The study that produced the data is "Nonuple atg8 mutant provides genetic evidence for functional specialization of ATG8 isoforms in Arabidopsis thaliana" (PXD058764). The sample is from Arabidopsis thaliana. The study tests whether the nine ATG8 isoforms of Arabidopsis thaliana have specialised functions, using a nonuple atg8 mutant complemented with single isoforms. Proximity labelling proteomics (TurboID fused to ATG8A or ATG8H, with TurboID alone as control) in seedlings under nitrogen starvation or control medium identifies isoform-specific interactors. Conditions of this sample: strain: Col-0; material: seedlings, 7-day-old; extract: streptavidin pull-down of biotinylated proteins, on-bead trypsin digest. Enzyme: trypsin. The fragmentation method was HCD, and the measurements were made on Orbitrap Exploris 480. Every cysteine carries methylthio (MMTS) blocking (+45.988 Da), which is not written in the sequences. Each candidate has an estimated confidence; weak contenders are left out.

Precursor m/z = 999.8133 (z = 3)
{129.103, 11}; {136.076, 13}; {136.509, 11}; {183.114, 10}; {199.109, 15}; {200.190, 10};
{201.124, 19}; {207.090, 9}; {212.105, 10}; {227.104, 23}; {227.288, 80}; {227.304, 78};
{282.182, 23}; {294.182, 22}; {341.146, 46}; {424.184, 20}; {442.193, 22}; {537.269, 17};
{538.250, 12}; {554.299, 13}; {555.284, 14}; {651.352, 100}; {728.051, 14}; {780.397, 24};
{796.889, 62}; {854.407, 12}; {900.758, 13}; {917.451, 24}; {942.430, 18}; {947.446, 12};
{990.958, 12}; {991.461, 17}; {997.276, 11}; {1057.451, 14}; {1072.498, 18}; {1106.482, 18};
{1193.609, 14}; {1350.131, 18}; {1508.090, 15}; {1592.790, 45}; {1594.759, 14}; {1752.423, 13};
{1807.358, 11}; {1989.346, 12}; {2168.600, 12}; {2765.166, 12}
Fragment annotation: 294.182 (y2) | 554.299 (y4) | 651.352 (y5) | 780.397 (y6) | 917.451 (y7) | 1193.609 (y9) | 1592.790 (y13) | 796.889 (y13++) | 854.407 (y14++) | 947.446 (y15++) | 990.958 (y16++) | 1072.498 (y17++) | 201.124 (b2) | 129.103 (y1-H2O) | 537.269 (y4-NH3) | 183.114 (b2-H2O) | 282.182 (b3-H2O) | 199.109 (internal-PE-CO) | 212.105 (internal-PN) | 227.104 (internal-PE) | 341.146 (internal-PEN) | 442.193 (internal-PENT) | 136.076 (imm(Y)) | 991.461 (y16++ 13C)
ID: LSVPENTLYSWDPNSTYIHEPPYFK
How sure: 99%
Calculated monoisotopic mass: 2996.4232 Da
Error: -1.7 ppm
Intensity explained: 57%
Cleavages seen: 12 of 24
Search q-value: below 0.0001